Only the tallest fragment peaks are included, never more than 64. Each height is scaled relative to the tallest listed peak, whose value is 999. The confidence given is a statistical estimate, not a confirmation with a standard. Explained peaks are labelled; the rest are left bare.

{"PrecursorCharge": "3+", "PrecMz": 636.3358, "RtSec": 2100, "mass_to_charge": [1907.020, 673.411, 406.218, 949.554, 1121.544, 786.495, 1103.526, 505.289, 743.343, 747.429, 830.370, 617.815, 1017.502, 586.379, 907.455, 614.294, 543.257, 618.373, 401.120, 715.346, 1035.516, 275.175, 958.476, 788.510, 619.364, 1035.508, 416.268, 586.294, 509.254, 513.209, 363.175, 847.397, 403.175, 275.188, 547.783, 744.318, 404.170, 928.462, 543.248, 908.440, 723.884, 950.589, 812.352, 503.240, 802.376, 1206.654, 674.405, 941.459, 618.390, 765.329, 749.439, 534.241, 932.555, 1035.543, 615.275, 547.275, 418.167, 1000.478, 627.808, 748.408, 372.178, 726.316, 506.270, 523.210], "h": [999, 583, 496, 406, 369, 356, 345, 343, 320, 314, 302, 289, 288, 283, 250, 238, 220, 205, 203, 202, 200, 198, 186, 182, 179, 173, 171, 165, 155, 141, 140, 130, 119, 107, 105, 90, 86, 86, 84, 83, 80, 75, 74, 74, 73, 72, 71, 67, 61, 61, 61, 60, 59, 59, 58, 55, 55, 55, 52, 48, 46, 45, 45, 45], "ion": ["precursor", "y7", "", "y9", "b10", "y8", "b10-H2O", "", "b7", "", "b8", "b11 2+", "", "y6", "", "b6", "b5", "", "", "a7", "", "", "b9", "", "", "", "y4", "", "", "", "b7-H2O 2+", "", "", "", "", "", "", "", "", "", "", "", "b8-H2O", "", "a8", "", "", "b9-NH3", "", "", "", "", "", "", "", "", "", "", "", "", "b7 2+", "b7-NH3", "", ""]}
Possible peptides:
#1 RAEGEAESKYLSGLGIAR: 90%
Modifications: none
Elemental formula: C81H135N25O28
Intensity explained: 51%
Bond coverage: 9 of 17
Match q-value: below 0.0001
Order not shown by the fragments: R1-E5, G13-L14, G15-R18

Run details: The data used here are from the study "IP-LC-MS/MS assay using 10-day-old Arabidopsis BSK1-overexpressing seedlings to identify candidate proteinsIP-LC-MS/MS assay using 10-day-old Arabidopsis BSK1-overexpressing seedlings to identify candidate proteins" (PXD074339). Taxon: Arabidopsis thaliana. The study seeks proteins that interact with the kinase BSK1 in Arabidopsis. Sample details: material: seedlings; time: 10 days; extract: anti-GFP immunoprecipitation. Protease: trypsin. The fragmentation method was CID, and the measurements were made on timsTOF Pro.